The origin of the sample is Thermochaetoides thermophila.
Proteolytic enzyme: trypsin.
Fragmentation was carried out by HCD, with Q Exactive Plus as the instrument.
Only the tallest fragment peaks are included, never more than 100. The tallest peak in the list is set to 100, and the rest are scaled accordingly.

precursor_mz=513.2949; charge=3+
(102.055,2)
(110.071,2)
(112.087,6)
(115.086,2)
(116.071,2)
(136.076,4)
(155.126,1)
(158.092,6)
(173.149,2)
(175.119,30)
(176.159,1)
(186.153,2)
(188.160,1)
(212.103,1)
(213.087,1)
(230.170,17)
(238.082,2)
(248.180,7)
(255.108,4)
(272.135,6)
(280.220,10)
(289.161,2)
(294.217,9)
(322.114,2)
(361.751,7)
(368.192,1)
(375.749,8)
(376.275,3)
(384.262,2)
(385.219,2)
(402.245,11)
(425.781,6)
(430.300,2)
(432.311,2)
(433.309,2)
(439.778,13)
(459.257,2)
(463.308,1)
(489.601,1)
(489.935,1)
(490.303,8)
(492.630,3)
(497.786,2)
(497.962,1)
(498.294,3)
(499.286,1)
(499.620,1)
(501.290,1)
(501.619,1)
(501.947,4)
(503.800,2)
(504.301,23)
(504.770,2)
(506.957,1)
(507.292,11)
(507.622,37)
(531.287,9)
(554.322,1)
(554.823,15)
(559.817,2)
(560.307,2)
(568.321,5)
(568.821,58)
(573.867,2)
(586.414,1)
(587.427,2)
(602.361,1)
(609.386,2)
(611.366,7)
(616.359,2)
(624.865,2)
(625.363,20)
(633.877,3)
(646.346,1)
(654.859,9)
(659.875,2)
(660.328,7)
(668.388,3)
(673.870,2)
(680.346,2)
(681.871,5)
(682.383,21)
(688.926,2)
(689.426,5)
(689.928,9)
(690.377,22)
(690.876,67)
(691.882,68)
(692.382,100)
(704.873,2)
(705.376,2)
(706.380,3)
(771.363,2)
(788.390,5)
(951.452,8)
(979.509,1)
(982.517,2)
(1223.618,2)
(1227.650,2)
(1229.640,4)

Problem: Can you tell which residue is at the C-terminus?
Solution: Arginine, i.e. R.

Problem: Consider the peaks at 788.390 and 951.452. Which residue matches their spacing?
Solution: The residue mass of tyrosine (Y) is 163.063, which matches the gap of 163.062.

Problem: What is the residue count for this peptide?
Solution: Residues: 8.

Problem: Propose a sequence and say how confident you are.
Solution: [TMT6plex]-K[TMT6plex]YQEELNR
Estimated confidence: confident

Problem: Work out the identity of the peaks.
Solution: 175.119 is y1 | 289.161 is y2 | 402.245 is y3 | 531.287 is y4 | 660.328 is y5 | 788.390 is y6 | 951.452 is y7 | 587.427 is b1 | 294.217 is b1^2 | 375.749 is b2^2 | 439.778 is b3^2 | 504.301 is b4^2 | 568.821 is b5^2 | 625.363 is b6^2 | 682.383 is b7^2 | 158.092 is y1-NH3 | 272.135 is y2-NH3 | 385.219 is y3-NH3 | 771.363 is y6-NH3 | 559.817 is b5-H2O^2 | 560.307 is b5-NH3^2 | 616.359 is b6-H2O^2 | 673.870 is b7-NH3^2 | 507.292 is parent-H2O^3 | 507.622 is parent-NH3^3 | 102.055 is imm. E | 112.087 is imm. R-NH3 | 136.076 is imm. Y | 230.170 is whole tag

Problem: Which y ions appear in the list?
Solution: y1, y2, y3, y4, y5, y6 and y7.

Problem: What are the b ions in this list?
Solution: b1, b2, b3, b4, b5, b6 and b7.

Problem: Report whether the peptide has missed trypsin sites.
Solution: 1 missed: after K1.